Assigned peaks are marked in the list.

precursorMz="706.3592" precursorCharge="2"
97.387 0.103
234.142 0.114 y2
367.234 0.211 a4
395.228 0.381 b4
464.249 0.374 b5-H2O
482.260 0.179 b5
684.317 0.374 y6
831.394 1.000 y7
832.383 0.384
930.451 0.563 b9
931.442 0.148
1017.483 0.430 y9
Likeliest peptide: (-17.03)-QGLLSVFSDTFSK
Estimated probability: 99%
Precursor mass error: +0.5 ppm | Matched intensity: 85% | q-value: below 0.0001 | Taxon: Nezara viridula | Order taken from the database: Q1-L4, S8-D9, T10-F11, S12-K13

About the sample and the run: The sample was taken from Nezara viridula. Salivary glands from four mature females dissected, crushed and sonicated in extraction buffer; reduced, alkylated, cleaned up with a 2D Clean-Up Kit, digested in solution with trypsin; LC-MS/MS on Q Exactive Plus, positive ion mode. Digested with trypsin. Note that the instrument was Q Exactive Plus.